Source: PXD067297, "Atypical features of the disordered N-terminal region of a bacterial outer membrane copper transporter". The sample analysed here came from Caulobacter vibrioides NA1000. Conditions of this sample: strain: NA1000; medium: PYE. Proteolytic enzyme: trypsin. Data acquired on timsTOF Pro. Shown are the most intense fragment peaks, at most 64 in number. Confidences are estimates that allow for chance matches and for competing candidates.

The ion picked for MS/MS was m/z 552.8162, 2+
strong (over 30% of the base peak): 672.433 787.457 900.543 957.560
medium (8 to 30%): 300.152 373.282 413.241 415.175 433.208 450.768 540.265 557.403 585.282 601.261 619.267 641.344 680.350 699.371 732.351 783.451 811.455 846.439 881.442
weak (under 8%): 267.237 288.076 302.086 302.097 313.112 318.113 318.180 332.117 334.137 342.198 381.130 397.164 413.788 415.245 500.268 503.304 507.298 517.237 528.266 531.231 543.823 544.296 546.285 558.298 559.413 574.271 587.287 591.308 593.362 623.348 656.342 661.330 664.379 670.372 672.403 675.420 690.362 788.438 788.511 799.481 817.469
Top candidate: FGLDDAILIK
Chance of being right: 0.99
Other contenders: n/a
PTMs: none
Precursor error: -4.4 ppm
Protein match: Probable nicotinate-nucleotide pyrophosphorylase [carboxylating] (CCNA_03009, A0A0H3CB69)
Protein's organism: Caulobacter vibrioides
Neutral mass: 1103.618 Da
Order not shown by the fragments: L8-K10
Annotated peaks:
  302.10 int(DDA)
  318.18 b3
  373.28 y3
  413.24 int(DAIL)
  433.21 b4
  450.77 y8++
  543.82 prec-H2O++
  544.30 prec-NH3++
  557.40 y5
  601.26 b6-H2O
  619.27 b6
  672.43 y6
  732.35 b7
  787.46 y7
  900.54 y8
  957.56 y9